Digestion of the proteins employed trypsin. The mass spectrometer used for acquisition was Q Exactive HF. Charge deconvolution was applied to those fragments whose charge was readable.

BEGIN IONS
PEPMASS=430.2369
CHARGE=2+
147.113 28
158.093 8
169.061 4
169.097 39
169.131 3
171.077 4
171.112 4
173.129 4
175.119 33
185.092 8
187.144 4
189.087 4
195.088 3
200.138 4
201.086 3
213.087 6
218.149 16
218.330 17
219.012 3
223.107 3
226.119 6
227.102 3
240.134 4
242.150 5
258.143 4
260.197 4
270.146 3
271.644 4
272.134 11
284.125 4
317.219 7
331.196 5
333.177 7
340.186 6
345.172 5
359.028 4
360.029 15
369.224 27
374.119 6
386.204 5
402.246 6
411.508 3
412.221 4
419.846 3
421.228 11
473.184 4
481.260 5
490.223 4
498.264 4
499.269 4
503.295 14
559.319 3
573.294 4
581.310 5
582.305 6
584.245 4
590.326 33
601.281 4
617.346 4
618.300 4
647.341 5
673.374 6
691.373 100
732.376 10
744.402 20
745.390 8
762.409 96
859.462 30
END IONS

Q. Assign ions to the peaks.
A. 691.373 is y6, 762.409 is y7, 169.097 is b2, 175.119 is y1, 590.326 is y5, 859.462 is parent, 744.402 is y7-H2O, 503.295 is y4, 421.228 is parent-H2O++, 272.134 is y2-NH3, 158.093 is y1-NH3, 745.390 is y7-NH3, 402.246 is y3, 242.150 is a3, 573.294 is y5-NH3, 171.077 is TS-H2O internal, 189.087 is TS internal, 270.146 is b3

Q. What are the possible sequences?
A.
* PATSTLNR	99%

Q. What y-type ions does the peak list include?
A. y1, y3, y4, y5, y6 and y7.

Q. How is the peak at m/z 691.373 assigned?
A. m/z 691.373 is y6: the last 6 residues (TSTLNR), charge 1+.

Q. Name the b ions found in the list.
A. b2 and b3.

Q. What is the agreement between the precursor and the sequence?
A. The mass error is +3.9 ppm, as the calculated m/z is 430.2352.